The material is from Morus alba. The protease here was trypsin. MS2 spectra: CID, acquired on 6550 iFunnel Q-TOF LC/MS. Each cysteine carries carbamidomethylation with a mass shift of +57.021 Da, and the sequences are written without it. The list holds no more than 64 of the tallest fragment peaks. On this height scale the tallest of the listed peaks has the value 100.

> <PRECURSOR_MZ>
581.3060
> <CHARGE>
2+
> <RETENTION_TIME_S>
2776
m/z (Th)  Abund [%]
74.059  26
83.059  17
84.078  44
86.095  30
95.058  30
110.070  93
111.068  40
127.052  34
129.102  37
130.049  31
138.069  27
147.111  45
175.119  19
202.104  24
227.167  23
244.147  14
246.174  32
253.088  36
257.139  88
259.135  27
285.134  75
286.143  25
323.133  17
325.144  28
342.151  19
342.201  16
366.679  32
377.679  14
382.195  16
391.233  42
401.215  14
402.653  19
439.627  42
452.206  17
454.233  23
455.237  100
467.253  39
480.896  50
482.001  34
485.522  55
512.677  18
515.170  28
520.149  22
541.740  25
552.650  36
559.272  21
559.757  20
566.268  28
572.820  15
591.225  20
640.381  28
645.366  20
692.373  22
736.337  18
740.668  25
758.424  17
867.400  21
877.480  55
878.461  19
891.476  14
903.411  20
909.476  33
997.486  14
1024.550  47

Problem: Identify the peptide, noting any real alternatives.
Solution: HFGLTQSMLK
Conf.: confident

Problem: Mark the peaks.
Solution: 74.059 = imm(T), 86.095 = imm(L/I), 110.070 = imm(H), 129.102 = y1-18, 147.111 = y1, 257.139 = a2, 285.134 = b2, 342.151 = b3, 377.679 = b7-17^2, 391.233 = y3, 455.237 = b4, 877.480 = y8, 997.486 = b9-18, 1024.550 = y9